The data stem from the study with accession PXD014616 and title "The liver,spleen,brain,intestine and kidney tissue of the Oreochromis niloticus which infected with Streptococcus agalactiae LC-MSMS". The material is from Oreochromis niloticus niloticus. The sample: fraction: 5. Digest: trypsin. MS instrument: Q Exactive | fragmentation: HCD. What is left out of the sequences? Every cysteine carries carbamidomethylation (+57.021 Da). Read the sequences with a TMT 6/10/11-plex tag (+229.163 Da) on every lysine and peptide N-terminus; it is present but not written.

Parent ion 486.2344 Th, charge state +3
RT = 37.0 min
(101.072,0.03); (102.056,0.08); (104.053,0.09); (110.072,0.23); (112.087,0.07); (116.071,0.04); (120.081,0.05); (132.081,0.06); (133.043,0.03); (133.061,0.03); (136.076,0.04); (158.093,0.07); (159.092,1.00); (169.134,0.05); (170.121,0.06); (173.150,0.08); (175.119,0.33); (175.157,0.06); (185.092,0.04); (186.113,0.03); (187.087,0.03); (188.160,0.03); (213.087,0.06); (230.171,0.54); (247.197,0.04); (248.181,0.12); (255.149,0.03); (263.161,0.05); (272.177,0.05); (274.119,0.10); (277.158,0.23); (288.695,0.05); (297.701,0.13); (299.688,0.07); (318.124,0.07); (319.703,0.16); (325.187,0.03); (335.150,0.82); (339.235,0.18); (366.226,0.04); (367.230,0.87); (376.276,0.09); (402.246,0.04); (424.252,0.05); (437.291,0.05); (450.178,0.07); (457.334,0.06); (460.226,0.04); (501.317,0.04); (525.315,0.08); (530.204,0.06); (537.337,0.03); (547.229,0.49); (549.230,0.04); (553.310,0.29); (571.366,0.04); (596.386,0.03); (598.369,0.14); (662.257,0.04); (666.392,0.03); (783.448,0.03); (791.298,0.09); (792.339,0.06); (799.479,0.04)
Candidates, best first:
* HWIEDPDCR (near certain)
Modified residues: only the fixed ones; Chemical formula: C60[13C]4H94N17[15N]O19S; Monoisotopic mass: 1455.6768 Da; Species: Oreochromis niloticus; Measured neutral mass: 1455.681 Da; Order taken from the database: none
Annotated peaks:
m/z 102.06: immonium E
m/z 110.07: immonium H
m/z 112.09: immonium R-NH3
m/z 133.04: immonium C(cam)
m/z 158.09: y(1)-NH3
m/z 159.09: immonium W
m/z 175.12: y(1)
m/z 185.09: internal DP-CO
m/z 213.09: internal DP
m/z 230.17: intact tag
m/z 274.12: y(4)++
m/z 277.16: b(2)++
m/z 318.12: y(2)-NH3
m/z 335.15: y(2)
m/z 339.24: a(1)
m/z 367.23: b(1)
m/z 450.18: y(3)
m/z 525.32: a(2)
m/z 530.20: y(4)-NH3
m/z 547.23: y(4)
m/z 553.31: b(2)
m/z 662.26: y(5)
m/z 666.39: b(3)
m/z 791.30: y(6)